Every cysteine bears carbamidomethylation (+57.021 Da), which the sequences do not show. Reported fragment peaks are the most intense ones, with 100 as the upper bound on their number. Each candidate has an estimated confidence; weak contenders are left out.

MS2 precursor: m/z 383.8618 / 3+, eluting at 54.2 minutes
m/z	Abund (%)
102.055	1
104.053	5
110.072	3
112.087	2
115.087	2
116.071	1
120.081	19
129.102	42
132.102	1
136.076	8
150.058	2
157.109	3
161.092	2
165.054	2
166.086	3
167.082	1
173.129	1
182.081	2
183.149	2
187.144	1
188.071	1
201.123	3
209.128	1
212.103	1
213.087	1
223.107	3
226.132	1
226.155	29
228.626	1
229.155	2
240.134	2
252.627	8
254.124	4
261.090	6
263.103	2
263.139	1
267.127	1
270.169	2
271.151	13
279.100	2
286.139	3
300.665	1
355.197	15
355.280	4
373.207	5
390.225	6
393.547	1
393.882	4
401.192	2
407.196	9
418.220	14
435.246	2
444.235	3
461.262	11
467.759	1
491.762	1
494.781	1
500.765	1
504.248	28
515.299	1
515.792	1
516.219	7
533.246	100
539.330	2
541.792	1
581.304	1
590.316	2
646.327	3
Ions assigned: 102.055 [E immonium]; 104.053 [M immonium]; 112.087 [R-NH3 immonium]; 120.081 [F immonium]; 150.058 [y1]; 226.155 [internal-PK]; 252.627 [y4++]; 254.124 [b2-NH3]; 261.090 [y2-H2O]; 263.103 [internal-FD]; 267.127 [b4++]; 271.151 [b2]; 279.100 [y2]; 355.197 [internal-PKE]; 390.225 [a3]; 401.192 [b3-NH3]; 407.196 [y3]; 418.220 [b3]; 491.762 [b8-H2O++]; 500.765 [b8++]; 504.248 [y4]; 516.219 [b4-NH3]; 533.246 [b4]; 646.327 [b5]
Candidate: RNFDIPKEM - confident
Elemental formula: C50H80N14O15S; Precursor mass error: -1.1 ppm; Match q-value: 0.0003; Organism: Homo sapiens; Termini: one end was not made by the enzyme

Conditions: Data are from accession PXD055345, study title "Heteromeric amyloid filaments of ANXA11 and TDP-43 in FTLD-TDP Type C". Sampled organism(s): Homo sapiens. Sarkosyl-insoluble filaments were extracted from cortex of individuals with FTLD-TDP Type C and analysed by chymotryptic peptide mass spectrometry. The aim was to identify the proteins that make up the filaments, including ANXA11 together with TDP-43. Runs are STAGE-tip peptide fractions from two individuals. Sample conditions: material: prefrontal cortex, sarkosyl-insoluble filament extract; clinical group: FTLD-TDP type C; extract: sarkosyl-insoluble, chymotrypsin digest; fraction: 2. The peptides result from digestion with chymotrypsin. The fragmentation method was HCD, and the measurements were made on Q Exactive Plus.